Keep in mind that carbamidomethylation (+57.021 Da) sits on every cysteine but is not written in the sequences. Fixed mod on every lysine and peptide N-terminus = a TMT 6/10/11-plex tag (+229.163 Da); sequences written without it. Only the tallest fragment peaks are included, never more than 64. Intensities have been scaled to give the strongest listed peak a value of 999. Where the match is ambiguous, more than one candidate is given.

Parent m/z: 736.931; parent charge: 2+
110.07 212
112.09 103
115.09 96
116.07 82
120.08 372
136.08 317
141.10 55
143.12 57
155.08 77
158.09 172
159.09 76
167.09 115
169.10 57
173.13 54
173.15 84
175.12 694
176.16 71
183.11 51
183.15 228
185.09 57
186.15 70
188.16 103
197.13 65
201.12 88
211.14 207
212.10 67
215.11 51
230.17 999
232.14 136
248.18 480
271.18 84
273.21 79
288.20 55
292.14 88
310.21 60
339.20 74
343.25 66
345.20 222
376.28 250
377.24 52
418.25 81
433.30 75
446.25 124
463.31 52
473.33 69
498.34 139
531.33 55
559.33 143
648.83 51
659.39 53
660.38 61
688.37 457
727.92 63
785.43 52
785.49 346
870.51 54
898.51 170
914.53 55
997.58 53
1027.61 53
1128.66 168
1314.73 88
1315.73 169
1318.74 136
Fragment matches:
- 112.09: imm(R-NH3)
- 158.09: y1-NH3
- 175.12: y1
- 230.17: cleaved tag
- 271.18: y2-NH3
- 288.20: y2
- 310.21: PLV internal
- 345.20: b1
- 418.25: a2
- 446.25: b2
- 531.33: a3
- 559.33: b3
- 660.38: a4
- 688.37: b4
- 727.92: precursor-H2O²⁺
- 785.43: b5
- 785.49: y7
- 870.51: a6
- 898.51: b6
- 914.53: y8
- 997.58: b7
- 1027.61: y9
- 1128.66: y10
Top candidate: DTLEPLVTSLR (almost certain)
Chemical formula: C62[13C]4H114N15[15N]O21
Theoretical neutral mass: 1471.8449 Da
Intensity explained: 48%
Cleavages seen: 9 of 10
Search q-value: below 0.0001
Observed mass: 1471.847 Da
Order not fixed by the main ion series: T8-S9

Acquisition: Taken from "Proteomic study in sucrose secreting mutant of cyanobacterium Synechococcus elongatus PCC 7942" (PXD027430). Species of origin: Synechococcus elongatus PCC 7942 = FACHB-805. Experimental condition: strain: PCC 7942. The protein sample was treated with trypsin for digestion. Data acquired on Q Exactive HF.